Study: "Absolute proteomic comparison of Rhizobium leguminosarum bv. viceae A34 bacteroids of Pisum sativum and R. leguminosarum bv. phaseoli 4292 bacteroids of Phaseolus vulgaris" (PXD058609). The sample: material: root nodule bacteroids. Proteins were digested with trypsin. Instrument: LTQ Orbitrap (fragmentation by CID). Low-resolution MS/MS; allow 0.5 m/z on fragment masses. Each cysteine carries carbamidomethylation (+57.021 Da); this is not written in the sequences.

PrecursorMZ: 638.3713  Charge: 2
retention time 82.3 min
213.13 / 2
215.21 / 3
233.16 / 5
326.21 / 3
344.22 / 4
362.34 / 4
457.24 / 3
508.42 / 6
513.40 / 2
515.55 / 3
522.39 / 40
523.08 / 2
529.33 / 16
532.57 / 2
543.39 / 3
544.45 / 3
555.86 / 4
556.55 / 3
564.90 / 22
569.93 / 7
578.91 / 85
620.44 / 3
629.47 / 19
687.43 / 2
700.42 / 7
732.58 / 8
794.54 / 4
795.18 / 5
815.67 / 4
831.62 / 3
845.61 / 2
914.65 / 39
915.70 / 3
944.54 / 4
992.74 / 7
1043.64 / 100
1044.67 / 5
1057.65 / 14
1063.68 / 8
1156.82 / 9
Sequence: VLAFLRDVEIT
Conf.: 99%
Alternative assignments: none
Chemical formula: C59H98N14O17
Backbone bonds with an ion: 9 of 10
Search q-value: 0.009
Observed mass: 1274.728 Da
Specificity: one end was not made by the enzyme
Residues whose order the peaks leave open: V1-L2
Annotation: b2 (213.13) | y2-H2O (215.21) | y2 (233.16) | y3-H2O (344.22) | y3 (362.34) | b9²⁺ (522.39) | y9²⁺ (532.57) | b10²⁺ (578.91) | prec-H2O²⁺ (629.47) | b6 (700.42) | y6 (732.58) | b7 (815.67) | y7 (845.61) | b8 (914.65) | b8 iso1 (915.70) | y8 (992.74) | b9 (1043.64) | b9 iso1 (1044.67) | y9 (1063.68) | b10 (1156.82)